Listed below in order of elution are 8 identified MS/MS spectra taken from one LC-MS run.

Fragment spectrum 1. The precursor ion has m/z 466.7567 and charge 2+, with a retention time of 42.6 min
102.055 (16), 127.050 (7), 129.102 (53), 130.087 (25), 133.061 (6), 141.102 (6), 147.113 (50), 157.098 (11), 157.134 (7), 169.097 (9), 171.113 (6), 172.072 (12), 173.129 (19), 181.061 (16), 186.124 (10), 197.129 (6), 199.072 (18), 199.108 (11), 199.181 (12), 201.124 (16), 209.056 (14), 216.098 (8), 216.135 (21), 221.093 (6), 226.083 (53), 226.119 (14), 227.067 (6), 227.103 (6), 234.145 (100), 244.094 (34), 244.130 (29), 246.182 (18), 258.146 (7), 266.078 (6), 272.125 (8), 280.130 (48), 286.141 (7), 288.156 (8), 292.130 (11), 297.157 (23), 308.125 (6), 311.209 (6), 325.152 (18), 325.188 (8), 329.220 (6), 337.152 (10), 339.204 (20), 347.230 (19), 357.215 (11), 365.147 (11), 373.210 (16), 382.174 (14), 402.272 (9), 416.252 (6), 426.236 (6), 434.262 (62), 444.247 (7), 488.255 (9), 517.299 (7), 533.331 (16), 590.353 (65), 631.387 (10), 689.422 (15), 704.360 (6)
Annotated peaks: 147.11 is y(1); 234.15 is y(2); 347.23 is y(3); 434.26 is y(4); 533.33 is y(5); 590.35 is y(6); 689.42 is y(7); 244.09 is b(2); 129.10 is y(1)-H2O; 130.09 is y(1)-NH3; 216.14 is y(2)-H2O; 329.22 is y(3)-H2O; 416.25 is y(4)-H2O; 226.08 is b(2)-H2O; 227.07 is b(2)-NH3; 325.15 is b(3)-H2O; 382.17 is b(4)-H2O; 102.06 is a(1); 216.10 is a(2); 157.10 is int. VG; 173.13 is int. SI-CO; 201.12 is int. SI; 226.12 is int. GVS-H2O; 244.13 is int. GVS; 288.16 is int. SIS; 357.22 is int. GVSI
Potential peptides:
1. ENVGVSISK (99%)

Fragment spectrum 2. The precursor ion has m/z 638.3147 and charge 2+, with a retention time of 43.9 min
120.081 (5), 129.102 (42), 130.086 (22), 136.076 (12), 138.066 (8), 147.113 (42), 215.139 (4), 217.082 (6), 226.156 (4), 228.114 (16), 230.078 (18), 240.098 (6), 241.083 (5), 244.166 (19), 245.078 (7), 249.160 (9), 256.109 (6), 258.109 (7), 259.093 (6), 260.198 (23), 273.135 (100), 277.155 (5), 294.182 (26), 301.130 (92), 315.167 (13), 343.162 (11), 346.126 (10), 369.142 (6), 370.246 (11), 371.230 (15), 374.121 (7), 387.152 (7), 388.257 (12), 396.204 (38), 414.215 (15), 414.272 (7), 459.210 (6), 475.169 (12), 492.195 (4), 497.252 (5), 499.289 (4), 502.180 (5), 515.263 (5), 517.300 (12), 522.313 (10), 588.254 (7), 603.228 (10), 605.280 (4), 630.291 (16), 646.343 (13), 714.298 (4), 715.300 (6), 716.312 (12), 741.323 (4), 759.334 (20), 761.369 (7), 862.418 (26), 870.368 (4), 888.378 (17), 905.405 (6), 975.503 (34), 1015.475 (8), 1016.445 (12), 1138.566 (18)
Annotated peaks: 147.11 is y(1); 260.20 is y(2); 388.26 is y(3); 517.30 is y(4); 646.34 is y(5); 761.37 is y(6); 862.42 is y(7); 975.50 is y(8); 1138.57 is y(9); 301.13 is b(2); 414.22 is b(3); 515.26 is b(4); 630.29 is b(5); 759.33 is b(6); 888.38 is b(7); 1016.45 is b(8); 129.10 is y(1)-H2O; 130.09 is y(1)-NH3; 370.25 is y(3)-H2O; 371.23 is y(3)-NH3; 499.29 is y(4)-H2O; 396.20 is b(3)-H2O; 497.25 is b(4)-H2O; 741.32 is b(6)-H2O; 870.37 is b(7)-H2O; 273.14 is a(2); 215.14 is int. IT; 217.08 is int. TD; 240.10 is int. EQ-H2O; 241.08 is int. EE-H2O; 245.08 is int. DE; 249.16 is int. YI-CO; 258.11 is int. EQ; 259.09 is int. EE; 277.16 is int. YI; 346.13 is int. TDE; 369.14 is int. EEQ-H2O; 374.12 is int. DEE; 387.15 is int. EEQ; 459.21 is int. ITDE; 475.17 is int. TDEE; 502.18 is int. DEEQ; 136.08 is imm. Y
Potential peptides:
1. HYITDEEQLK (99%)

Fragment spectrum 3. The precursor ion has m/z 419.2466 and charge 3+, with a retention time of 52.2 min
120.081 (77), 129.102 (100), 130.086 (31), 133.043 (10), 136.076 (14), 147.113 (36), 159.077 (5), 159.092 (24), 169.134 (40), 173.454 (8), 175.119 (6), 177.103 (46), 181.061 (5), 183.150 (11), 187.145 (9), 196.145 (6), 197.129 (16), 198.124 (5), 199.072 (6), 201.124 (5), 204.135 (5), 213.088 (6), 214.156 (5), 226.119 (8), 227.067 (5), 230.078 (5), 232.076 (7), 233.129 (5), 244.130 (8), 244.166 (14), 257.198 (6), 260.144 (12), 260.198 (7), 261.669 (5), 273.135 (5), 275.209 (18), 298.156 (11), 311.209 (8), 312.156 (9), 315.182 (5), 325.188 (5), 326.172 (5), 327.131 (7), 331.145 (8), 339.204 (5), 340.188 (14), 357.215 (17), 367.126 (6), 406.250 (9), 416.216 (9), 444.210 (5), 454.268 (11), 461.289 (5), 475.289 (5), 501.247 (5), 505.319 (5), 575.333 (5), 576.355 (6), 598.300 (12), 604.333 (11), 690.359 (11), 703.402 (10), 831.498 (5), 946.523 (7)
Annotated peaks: 147.11 is y(1); 260.20 is y(2); 475.29 is y(4); 604.33 is y(5); 703.40 is y(6); 831.50 is y(7); 946.52 is y(8); 129.10 is y(1)-H2O; 130.09 is y(1)-NH3; 183.15 is a(2)
Potential peptides:
1. IPVDKVENTIK (99%)

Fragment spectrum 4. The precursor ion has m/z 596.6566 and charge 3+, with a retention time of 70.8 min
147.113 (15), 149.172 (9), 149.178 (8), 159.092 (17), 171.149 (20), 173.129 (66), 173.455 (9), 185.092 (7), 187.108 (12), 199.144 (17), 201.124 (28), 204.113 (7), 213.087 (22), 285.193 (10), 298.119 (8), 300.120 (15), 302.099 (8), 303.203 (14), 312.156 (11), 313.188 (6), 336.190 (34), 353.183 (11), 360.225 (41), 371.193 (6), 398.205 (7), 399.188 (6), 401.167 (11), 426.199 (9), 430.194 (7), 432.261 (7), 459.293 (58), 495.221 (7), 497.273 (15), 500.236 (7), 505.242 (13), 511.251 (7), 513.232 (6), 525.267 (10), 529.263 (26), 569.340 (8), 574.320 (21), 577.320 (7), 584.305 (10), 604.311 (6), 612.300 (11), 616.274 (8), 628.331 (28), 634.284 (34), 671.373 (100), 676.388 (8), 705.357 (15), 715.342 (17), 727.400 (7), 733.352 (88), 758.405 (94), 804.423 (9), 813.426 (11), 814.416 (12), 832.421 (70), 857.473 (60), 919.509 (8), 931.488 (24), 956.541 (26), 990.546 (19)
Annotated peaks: 147.11 is y(1); 303.20 is y(3); 360.23 is y(4); 459.29 is y(5); 574.32 is y(6); 671.37 is y(7); 336.19 is y(7)²⁺; 758.41 is y(8); 857.47 is y(9); 956.54 is y(10); 505.24 is b(5); 634.28 is b(6); 733.35 is b(7); 832.42 is b(8); 931.49 is b(9); 285.19 is y(3)-H2O; 371.19 is y(8)-NH3²⁺; 616.27 is b(6)-H2O; 715.34 is b(7)-H2O; 814.42 is b(8)-H2O; 705.36 is a(7); 804.42 is a(8); 171.15 is int. VV-CO; 185.09 is int. SP; 187.11 is int. VS; 199.14 is int. VV; 213.09 is int. PD; 300.12 is int. SPD; 302.10 is int. GDE; 312.16 is int. PDV; 313.19 is int. VGGV; 399.19 is int. VSPD; 401.17 is int. GDEV; 426.20 is int. PDVGG; 430.19 is int. KGDE; 525.27 is int. PDVGGV
Potential peptides:
1. GFKGDEVVVVSPDVGGVK (99%)

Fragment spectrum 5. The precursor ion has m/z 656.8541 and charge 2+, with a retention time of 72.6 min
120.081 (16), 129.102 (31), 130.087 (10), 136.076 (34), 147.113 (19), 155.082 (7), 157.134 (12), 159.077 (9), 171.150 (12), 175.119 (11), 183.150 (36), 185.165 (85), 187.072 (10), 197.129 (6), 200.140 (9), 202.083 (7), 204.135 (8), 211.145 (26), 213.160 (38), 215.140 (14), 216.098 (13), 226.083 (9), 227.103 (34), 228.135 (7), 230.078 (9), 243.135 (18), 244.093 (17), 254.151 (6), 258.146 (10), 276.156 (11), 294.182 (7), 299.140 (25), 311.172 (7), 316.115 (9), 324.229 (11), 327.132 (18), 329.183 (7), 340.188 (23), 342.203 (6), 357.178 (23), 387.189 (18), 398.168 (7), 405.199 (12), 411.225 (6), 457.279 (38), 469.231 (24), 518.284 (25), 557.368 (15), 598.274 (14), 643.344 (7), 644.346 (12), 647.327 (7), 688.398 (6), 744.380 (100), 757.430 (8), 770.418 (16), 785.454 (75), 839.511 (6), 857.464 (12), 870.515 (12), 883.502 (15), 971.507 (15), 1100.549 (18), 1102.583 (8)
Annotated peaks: 147.11 is y(1); 276.16 is y(2); 405.20 is y(3); 518.28 is y(4); 647.33 is y(5); 744.38 is y(6); 857.46 is y(7); 971.51 is y(8); 1100.55 is y(9); 213.16 is b(2); 342.20 is b(3); 129.10 is y(1)-H2O; 130.09 is y(1)-NH3; 258.15 is y(2)-H2O; 387.19 is y(3)-H2O; 185.17 is a(2); 340.19 is int. LPE; 357.18 is int. LEN; 469.23 is int. PEIE; 598.27 is int. PEIEE
Potential peptides:
1. VLENLPEIEEK (99%)

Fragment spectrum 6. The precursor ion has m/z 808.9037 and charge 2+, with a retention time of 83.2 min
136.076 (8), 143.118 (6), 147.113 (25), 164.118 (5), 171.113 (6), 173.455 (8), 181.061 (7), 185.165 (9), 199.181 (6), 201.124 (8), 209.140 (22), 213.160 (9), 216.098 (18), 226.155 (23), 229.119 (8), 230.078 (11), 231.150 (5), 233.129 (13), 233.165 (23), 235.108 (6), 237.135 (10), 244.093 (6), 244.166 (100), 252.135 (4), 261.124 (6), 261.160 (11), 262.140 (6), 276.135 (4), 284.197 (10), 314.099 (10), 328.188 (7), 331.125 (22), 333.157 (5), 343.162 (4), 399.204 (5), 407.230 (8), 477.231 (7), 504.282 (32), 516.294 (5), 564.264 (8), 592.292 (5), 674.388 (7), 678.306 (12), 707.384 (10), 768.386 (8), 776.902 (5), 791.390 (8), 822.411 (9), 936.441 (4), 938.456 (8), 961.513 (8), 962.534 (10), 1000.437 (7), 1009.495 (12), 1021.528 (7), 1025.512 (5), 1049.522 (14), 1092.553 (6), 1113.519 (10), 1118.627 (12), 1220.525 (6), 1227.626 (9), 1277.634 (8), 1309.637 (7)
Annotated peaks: 147.11 is y(1); 244.17 is y(2); 407.23 is y(3); 504.28 is y(4); 674.39 is y(6); 1025.51 is y(9); 592.29 is b(5); 1000.44 is b(9); 1113.52 is b(10); 226.16 is y(2)-H2O; 961.51 is y(9)-CH4SO; 1092.55 is y(10)-CH4SO; 1277.63 is y(12)-CH4SO; 936.44 is b(9)-CH4SO; 1049.52 is b(10)-CH4SO; 1309.64 is b(12)-CH4SO; 776.90 is parent-CH4SO²⁺; 333.16 is int. FGQ; 136.08 is imm. Y
Potential peptides:
1. KFGQMGFM(ox)GLPYPK (98%)

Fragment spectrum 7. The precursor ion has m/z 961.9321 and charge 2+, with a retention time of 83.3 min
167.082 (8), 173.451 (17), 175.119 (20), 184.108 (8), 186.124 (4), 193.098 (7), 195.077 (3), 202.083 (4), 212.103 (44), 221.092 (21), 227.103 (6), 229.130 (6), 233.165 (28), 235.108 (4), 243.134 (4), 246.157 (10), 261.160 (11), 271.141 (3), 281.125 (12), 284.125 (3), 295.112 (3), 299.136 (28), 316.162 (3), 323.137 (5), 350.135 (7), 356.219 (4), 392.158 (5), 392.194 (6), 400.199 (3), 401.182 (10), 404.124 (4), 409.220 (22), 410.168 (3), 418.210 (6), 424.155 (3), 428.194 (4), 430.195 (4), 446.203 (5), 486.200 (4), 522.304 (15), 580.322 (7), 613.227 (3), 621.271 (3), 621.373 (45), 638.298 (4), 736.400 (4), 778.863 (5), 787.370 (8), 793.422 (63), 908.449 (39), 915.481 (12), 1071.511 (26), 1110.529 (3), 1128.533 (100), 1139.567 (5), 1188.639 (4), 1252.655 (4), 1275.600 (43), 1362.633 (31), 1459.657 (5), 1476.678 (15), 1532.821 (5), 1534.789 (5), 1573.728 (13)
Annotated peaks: 175.12 is y(1); 246.16 is y(2); 409.22 is y(3); 522.30 is y(4); 621.37 is y(5); 736.40 is y(6); 793.42 is y(7); 908.45 is y(8); 1071.51 is y(9); 1128.53 is y(10); 1275.60 is y(11); 1362.63 is y(12); 1476.68 is y(13); 1573.73 is y(14); 787.37 is y(14)²⁺; 221.09 is b(2); 350.14 is b(3); 229.13 is y(2)-NH3; 392.19 is y(3)-NH3; 1110.53 is y(10)-H2O; 1459.66 is y(13)-NH3; 778.86 is y(14)-NH3²⁺; 193.10 is a(2); 184.11 is int. PN-CO; 202.08 is int. NS; 212.10 is int. PN; 227.10 is int. EP; 235.11 is int. SF; 281.13 is int. PNS-H2O; 284.13 is int. GEP; 299.14 is int. PNS; 446.20 is int. PNSF
Potential peptides:
1. YGEPNSFGYDGDVIYAR (99%)

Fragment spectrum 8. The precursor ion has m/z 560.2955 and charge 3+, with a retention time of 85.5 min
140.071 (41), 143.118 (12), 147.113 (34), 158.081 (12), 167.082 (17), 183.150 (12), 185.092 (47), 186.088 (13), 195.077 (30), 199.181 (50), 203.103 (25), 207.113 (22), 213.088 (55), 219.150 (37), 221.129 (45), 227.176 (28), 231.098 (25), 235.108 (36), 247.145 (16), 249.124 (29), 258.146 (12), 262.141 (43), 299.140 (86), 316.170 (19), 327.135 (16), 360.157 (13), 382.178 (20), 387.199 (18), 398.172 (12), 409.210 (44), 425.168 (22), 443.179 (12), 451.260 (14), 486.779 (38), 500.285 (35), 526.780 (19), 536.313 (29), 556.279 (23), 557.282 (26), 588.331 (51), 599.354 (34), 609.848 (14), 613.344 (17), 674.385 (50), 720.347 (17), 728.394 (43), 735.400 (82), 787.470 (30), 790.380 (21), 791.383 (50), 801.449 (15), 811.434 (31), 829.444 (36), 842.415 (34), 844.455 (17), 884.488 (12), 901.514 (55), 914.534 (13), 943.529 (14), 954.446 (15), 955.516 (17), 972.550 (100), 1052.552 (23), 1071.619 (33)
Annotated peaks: 147.11 is y(1); 203.10 is y(3)²⁺; 674.39 is y(5); 787.47 is y(6); 901.51 is y(7); 451.26 is y(7)²⁺; 972.55 is y(8); 486.78 is y(8)²⁺; 1071.62 is y(9); 536.31 is y(9)²⁺; 609.85 is y(10)²⁺; 231.10 is b(2); 258.15 is y(2)-H2O; 884.49 is y(7)-NH3; 955.52 is y(8)-NH3; 213.09 is b(2)-H2O; 443.18 is b(4)-H2O
Potential peptides:
1. ETETFVANIIREEK (99%)
Probable co-eluting peptide: RTEIVETIFGMRPK (3+), giving 387.20 is b(3); 500.29 is b(4); 588.33 is y(5); 599.35 is b(5); 728.39 is b(6); 735.40 is y(6); 829.44 is b(7)

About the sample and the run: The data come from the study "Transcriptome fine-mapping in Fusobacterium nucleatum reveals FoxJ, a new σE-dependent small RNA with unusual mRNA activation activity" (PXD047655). Source species: Fusobacterium nucleatum subsp. nucleatum ATCC 23726. Proteins were digested with trypsin. Recorded with HCD fragmentation (instrument: Orbitrap Fusion).